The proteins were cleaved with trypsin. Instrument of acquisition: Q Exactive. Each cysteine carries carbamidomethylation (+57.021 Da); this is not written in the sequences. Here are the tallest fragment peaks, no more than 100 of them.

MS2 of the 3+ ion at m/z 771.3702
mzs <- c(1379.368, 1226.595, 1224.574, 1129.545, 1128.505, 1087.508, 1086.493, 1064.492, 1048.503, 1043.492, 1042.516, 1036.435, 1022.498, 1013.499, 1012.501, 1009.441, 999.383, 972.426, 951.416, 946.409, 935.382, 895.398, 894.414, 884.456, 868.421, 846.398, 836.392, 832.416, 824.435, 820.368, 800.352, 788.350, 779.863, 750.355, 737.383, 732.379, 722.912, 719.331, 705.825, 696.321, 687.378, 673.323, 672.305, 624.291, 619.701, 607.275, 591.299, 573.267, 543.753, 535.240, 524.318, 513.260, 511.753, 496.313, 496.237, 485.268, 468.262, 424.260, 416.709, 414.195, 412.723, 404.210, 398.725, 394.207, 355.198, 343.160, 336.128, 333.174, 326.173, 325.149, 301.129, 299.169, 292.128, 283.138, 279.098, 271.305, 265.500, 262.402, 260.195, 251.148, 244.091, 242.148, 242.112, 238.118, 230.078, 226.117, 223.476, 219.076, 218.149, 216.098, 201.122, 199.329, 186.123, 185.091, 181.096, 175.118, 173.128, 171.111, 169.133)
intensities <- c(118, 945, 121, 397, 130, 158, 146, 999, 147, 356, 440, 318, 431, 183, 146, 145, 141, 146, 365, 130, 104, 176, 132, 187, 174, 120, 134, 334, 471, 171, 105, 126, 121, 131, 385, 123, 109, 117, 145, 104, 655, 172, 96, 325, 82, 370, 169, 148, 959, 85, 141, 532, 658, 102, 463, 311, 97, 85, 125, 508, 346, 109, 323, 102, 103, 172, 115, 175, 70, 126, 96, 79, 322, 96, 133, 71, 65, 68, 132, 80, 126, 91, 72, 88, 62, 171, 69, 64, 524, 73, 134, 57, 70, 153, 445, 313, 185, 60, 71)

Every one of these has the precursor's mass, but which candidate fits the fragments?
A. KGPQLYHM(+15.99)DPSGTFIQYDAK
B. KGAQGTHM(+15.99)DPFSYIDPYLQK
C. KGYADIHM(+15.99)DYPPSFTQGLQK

A, that is, KGPQLYHM(+15.99)DPSGTFIQYDAK.

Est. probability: 99%
Peak labels: b9^2 (543.753), y11 (1226.595), b6 (687.378), y2 (218.149), b7 (824.435), y4 (496.237), y9 (1042.516), b9-CH4SO (1022.498), y10 (1129.545), y6 (737.383), y5-NH3 (607.275), b7^2 (412.723), y5 (624.291), y7 (884.456), y3 (333.174), internal PSGT (343.160), b9 (1086.493), b13-H2O^2 (705.825), b5 (524.318), y2-NH3 (201.122), b15-NH3^2 (836.392), b7-NH3^2 (404.210), b4-NH3 (394.207), internal GPQ (283.138), b9-NH3^2 (535.240), internal PSG (242.112), b2 (186.123)